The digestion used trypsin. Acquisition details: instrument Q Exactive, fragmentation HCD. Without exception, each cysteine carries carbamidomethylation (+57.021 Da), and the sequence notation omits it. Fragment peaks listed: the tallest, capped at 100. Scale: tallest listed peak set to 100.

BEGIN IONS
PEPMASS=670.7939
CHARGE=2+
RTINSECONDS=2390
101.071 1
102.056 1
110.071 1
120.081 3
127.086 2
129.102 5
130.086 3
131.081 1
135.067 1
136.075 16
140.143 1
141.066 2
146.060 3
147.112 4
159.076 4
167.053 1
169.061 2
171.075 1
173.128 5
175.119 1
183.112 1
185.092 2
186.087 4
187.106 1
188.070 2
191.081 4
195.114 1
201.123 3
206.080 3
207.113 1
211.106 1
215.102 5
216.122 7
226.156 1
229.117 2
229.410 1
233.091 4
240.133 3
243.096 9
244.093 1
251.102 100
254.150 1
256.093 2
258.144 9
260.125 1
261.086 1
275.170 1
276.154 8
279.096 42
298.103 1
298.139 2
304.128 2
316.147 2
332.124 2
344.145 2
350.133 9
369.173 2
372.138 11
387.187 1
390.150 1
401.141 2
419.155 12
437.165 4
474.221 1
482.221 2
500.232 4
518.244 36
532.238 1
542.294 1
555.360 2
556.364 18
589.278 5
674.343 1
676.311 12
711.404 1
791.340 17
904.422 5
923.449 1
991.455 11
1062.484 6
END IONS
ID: DYASIDSAP[Oxidation]EEK
ID confidence: likely
Observed mass: 1339.573 Da
Peak assignments:
* 102.056 = imm E
* 129.102 = y1-H2O
* 130.086 = y1-NH3
* 131.081 = AS-CO internal
* 136.075 = imm Y
* 141.066 = AS-H2O internal
* 147.112 = y1
* 159.076 = AS internal
* 173.128 = SI-CO internal
* 183.112 = SI-H2O internal
* 185.092 = AP[Oxidation] internal
* 201.123 = SI internal
* 215.102 = P[Oxidation]E-CO internal
* 229.117 = ID internal
* 243.096 = P[Oxidation]E internal
* 251.102 = a2
* 258.144 = y2-H2O
* 261.086 = b2-H2O
* 276.154 = y2
* 279.096 = b2
* 298.139 = SID-H2O internal
* 316.147 = SID internal
* 332.124 = b3-H2O
* 350.133 = b3
* 372.138 = P[Oxidation]EE internal
* 387.187 = y3-H2O
* 419.155 = b4-H2O
* 437.165 = b4
* 500.232 = y4-H2O
* 518.244 = y4
* 532.238 = b5-H2O
* 589.278 = y5
* 676.311 = y6
* 791.340 = y7
* 904.422 = y8
* 991.455 = y9
* 1062.484 = y10